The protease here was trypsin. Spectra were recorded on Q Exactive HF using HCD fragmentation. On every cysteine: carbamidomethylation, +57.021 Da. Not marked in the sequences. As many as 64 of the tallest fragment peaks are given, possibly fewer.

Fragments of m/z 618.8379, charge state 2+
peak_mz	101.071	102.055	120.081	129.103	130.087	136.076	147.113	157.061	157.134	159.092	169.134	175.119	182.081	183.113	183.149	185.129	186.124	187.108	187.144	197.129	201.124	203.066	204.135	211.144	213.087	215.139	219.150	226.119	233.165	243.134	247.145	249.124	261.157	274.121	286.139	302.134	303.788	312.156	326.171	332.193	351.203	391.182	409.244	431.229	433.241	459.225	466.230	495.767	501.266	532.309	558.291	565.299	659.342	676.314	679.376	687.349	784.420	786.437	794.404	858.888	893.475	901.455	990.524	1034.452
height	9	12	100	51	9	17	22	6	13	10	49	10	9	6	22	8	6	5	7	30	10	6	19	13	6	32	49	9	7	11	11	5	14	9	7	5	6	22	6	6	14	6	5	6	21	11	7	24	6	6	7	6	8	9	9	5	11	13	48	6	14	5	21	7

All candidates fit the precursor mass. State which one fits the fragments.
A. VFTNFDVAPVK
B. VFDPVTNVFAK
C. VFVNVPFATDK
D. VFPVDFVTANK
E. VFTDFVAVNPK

D, which is VFPVDFVTANK.

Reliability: 0.99
Ion assignments:
mz,ion
147.11,y1
261.16,y2
332.19,y3
433.24,y4
532.31,y5
679.38,y6
794.40,y7
893.48,y8
990.52,y9
495.77,y9(2+)
247.15,b2
558.29,b5
129.10,y1-H2O
130.09,y1-NH3
687.35,b6-H2O
219.15,a2
312.16,internal PVD
459.23,internal FPVD
659.34,internal PVDFVT
120.08,imm. F